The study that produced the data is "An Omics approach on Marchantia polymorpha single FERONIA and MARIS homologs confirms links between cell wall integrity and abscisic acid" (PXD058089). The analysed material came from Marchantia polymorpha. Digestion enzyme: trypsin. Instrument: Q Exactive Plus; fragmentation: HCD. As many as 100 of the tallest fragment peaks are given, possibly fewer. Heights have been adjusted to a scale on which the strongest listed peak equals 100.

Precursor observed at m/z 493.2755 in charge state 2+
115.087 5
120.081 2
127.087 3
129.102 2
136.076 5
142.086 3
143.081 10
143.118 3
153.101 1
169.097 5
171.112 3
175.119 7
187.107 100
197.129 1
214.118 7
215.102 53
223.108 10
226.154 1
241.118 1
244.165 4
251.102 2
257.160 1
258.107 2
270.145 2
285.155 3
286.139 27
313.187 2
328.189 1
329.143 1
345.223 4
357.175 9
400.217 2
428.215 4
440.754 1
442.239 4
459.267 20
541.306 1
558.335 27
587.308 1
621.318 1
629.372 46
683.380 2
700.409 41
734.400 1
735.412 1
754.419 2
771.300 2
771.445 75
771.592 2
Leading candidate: DVAAAVNGLR, 99%
Chemical formula: C41H72N14O14
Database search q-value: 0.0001
Protein match: ABC transporter domain-containing protein (AXG93_638s1440, A0A176W6Z8)
Protein's organism: Marchantia polymorpha
Measured neutral mass: 984.536 Da
Residues the ladder does not order: D1-V2, G8-L9
Ion assignments: int(AA-CO) (115.087), int(AA) (143.081), int(VA-CO) (143.118), int(VA) (171.112), y1 (175.119), a2 (187.107), int(VN) (214.118), b2 (215.102), int(AVN) (285.155), b3 (286.139), int(VAAA) (313.187), y3 (345.223), b4 (357.175), a5 (400.217), b5 (428.215), y4-NH3 (442.239), y4 (459.267), y5-NH3 (541.306), y5 (558.335), y6 (629.372), y7-NH3 (683.380), y7 (700.409), y8-NH3 (754.419), y8 (771.445)